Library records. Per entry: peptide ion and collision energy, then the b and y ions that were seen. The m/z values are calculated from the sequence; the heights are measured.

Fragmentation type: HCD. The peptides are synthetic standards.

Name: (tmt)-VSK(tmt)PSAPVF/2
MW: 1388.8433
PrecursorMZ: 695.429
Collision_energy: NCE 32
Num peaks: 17
166.086 10 y1
265.155 20 y2
329.239 120 b1
362.207 150 y3
416.271 40 b2
433.245 20 y4
435.794 10 b4++
479.310 190 b5++
514.829 999 b6++
563.355 270 b7++
612.889 859 b8++
617.329 80 y6
773.529 180 b3
957.613 80 b5
974.587 40 y7
1028.651 270 b6
1061.619 180 y8

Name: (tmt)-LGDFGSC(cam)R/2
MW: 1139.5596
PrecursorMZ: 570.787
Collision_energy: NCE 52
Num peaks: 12
175.119 649 y1
335.150 130 y2
343.254 210 b1
400.276 160 b2
422.182 50 y3
479.203 80 y4
515.303 999 b3
626.271 390 y5
662.371 90 b4
719.393 90 b5
798.320 30 y7
806.425 10 b6

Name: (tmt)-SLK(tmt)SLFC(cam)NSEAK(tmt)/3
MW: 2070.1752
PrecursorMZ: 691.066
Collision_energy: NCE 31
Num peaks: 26
317.202 130 b1
376.276 430 y1
394.276 250 b3++
430.286 70 b2
437.792 230 b4++
447.313 789 y2
469.234 70 y6++
494.334 949 b5++
567.868 999 b6++
576.355 440 y3
647.883 699 b7++
663.387 699 y4
704.905 829 b8++
748.421 509 b9++
777.430 599 y5
812.942 859 b10++
821.455 130 y10++
848.461 460 b11++
874.576 100 b4
877.997 280 y11++
937.461 719 y6
987.660 120 b5
1084.529 579 y7
1134.729 120 b6
1197.614 100 y8
1284.646 170 y9

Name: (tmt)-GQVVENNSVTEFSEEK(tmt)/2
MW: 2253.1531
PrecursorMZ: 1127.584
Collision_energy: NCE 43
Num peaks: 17
287.192 350 b1
376.276 350 y1
415.250 999 b2
505.318 190 y2
514.319 709 b3
613.387 360 b4
634.361 80 y3
721.393 140 y4
742.430 250 b5
856.473 150 b6
868.461 110 y5
970.516 120 b7
997.504 60 y6
1057.548 110 b8
1098.552 100 y7
1156.616 30 b9
1284.652 30 y9

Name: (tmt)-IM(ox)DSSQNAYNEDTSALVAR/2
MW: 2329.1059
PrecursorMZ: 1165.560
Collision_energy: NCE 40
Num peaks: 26
175.119 440 y1
246.156 120 y2
343.254 440 b1
345.224 90 y3
458.309 100 y4
490.290 30 b2
529.346 110 y5
605.317 110 b3
616.378 150 y6
692.349 30 b4
717.425 999 y7
779.381 40 b5
832.452 190 y8
907.439 40 b6
961.495 80 y9
1021.482 50 b7
1075.538 130 y10
1092.519 70 b8
1238.601 150 y11
1255.583 40 b9
1309.638 120 y12
1423.681 110 y13
1551.740 80 y14
1638.772 90 y15
1725.804 280 y16
1840.831 30 y17

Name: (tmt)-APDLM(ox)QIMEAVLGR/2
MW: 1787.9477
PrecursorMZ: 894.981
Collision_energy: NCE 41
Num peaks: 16
175.119 280 y1
232.140 110 y2
301.207 999 b1
345.224 120 y3
398.260 30 b2
444.293 70 y4
513.287 739 b3
515.330 420 y5
626.371 250 b4
644.373 90 y6
773.406 60 b5
775.413 200 y7
888.497 150 y8
901.465 90 b6
1014.549 60 b7
1016.556 150 y9

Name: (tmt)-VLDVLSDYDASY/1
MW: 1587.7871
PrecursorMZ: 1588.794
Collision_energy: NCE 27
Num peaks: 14
329.239 90 b1
442.323 110 b2
557.350 490 b3
656.418 420 b4
769.502 619 b5
856.534 260 b6
933.384 20 y8
971.561 939 b7
1032.452 10 y9
1134.624 390 b8
1249.651 999 b9
1260.563 30 y11
1320.688 629 b10
1407.720 539 b11